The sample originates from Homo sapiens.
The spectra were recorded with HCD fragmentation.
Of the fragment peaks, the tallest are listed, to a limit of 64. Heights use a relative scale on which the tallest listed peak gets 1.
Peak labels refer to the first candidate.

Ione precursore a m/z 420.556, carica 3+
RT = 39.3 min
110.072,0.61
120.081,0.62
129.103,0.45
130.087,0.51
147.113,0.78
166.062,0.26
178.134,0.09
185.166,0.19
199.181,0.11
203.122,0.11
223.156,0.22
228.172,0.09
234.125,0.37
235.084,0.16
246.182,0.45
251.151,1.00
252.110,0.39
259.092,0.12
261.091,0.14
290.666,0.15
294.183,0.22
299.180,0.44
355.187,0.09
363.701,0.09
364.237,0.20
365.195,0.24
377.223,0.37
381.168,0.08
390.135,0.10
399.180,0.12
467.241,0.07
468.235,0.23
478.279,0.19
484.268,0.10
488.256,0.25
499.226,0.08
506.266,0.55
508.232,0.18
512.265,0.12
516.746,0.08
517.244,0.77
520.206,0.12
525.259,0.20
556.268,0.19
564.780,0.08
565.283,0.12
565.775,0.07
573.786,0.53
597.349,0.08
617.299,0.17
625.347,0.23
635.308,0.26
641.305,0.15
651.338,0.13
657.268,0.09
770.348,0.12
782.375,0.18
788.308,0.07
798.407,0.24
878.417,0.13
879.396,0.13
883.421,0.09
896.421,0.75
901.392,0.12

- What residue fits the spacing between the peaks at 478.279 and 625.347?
  The residue mass of phenylalanine (F) is 147.068, which matches the gap of 147.068.

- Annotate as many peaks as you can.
  110.072 -> immonium H | 120.081 -> immonium F | 129.103 -> y1-H2O | 130.087 -> y1-NH3 | 147.113 -> y1 | 199.181 -> a2 | 223.156 -> int LH-CO | 228.172 -> y2-H2O | 246.182 -> y2 | 251.151 -> int LH | 252.110 -> int HN | 259.092 -> int EE | 261.091 -> int EM | 364.237 -> b3 | 365.195 -> int LHN | 377.223 -> y3 | 390.135 -> int EEM | 399.180 -> int HNF | 478.279 -> b4 | 488.256 -> y4-H2O | 499.226 -> b8-NH3^2 | 506.266 -> y4 | 512.265 -> int LHNF | 517.244 -> y8^2 | 520.206 -> int NFEE | 564.780 -> y9-H2O^2 | 573.786 -> y9^2 | 597.349 -> a5 | 617.299 -> y5-H2O | 625.347 -> b5 | 635.308 -> y5 | 782.375 -> y6 | 878.417 -> y7-H2O | 879.396 -> y7-NH3 | 896.421 -> y7

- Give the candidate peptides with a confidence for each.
  1. ILHNFEEMVK - 0.99

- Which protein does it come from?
  Kelch-like protein 10 (KLHL10, Q6JEL2), residues 164 to 173.

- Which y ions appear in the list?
  y1, y2, y3, y4, y5, y6, y7, y8 and y9.